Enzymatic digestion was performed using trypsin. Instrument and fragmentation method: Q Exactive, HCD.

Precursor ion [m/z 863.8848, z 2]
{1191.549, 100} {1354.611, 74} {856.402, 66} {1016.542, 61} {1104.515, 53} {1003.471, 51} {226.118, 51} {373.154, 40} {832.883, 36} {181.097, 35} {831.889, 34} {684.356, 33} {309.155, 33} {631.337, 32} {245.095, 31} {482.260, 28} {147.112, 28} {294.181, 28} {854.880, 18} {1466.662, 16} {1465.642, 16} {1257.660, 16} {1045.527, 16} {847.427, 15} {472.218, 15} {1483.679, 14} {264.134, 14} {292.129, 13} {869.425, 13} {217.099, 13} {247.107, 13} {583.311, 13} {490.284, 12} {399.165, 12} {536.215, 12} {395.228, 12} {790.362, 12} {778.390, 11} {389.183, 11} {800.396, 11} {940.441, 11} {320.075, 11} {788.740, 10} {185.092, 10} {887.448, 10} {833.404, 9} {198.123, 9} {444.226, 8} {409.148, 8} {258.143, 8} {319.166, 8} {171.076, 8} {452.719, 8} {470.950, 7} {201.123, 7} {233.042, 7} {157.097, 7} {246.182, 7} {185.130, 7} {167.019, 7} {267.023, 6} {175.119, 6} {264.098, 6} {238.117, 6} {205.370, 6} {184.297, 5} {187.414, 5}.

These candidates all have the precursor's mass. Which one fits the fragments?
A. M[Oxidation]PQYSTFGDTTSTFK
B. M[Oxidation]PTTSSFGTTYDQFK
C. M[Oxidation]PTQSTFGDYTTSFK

(A)
Match counts for b and y ions: 15 for A, 4 for B and 6 for C.

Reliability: very high
Peak annotations:
| m/z | ion |
|---|---|
| 147.112 | y1 |
| 294.181 | y2 |
| 395.228 | y3 |
| 482.260 | y4 |
| 583.311 | y5 |
| 684.356 | y6 |
| 856.402 | y8 |
| 1003.471 | y9 |
| 1104.515 | y10 |
| 1191.549 | y11 |
| 1354.611 | y12 |
| 790.362 | y14++ |
| 245.095 | b2 |
| 373.154 | b3 |
| 536.215 | b4 |
| 1465.642 | y13-NH3 |
| 181.097 | b2-CH4SO |
| 309.155 | b3-CH4SO |
| 472.218 | b4-CH4SO |
| 217.099 | a2 |
| 831.889 | parent-CH4SO++ |
| 854.880 | parent-H2O++ |
| 198.123 | internal PQ-CO |
| 226.118 | internal PQ |
| 264.134 | internal QY-CO |
| 292.129 | internal QY |
| 389.183 | internal PQY |